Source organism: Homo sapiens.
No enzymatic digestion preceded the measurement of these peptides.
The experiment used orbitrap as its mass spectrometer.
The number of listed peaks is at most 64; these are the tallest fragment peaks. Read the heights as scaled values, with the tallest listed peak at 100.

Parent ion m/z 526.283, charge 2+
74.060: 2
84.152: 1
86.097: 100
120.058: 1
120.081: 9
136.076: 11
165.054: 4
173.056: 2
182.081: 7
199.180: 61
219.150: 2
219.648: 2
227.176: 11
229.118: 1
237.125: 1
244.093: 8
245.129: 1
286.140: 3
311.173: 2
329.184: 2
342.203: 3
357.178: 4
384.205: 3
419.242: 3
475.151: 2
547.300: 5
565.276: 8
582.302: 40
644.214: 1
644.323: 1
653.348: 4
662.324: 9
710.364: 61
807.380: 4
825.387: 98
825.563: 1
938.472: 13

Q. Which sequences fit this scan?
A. LLDGAPFRY - 99%

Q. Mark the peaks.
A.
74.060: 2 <n/a>
84.152: 1 <n/a>
86.097: 100 <imm. L/I>
120.058: 1 <n/a>
120.081: 9 <imm. F>
136.076: 11 <imm. Y>
165.054: 4 <n/a>
173.056: 2 <int. DG>
182.081: 7 <y1>
199.180: 61 <a2>
219.150: 2 <n/a>
219.648: 2 <n/a>
227.176: 11 <b2>
229.118: 1 <int. LD>
237.125: 1 <n/a>
244.093: 8 <int. DGA>
245.129: 1 <int. PF>
286.140: 3 <int. LDG>
311.173: 2 <n/a>
329.184: 2 <n/a>
342.203: 3 <b3>
357.178: 4 <int. LDGA>
384.205: 3 <n/a>
419.242: 3 <n/a>
475.151: 2 <n/a>
547.300: 5 <n/a>
565.276: 8 <y4-17>
582.302: 40 <y4>
644.214: 1 <n/a>
644.323: 1 <n/a>
653.348: 4 <y5>
662.324: 9 <n/a>
710.364: 61 <y6>
807.380: 4 <y7-18>
825.387: 98 <y7>
825.563: 1 <n/a>
938.472: 13 <y8>

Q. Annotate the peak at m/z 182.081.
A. m/z 182.081: y1, the last residue (Y), charge 1+.

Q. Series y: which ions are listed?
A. y1, y4, y5, y6, y7 and y8.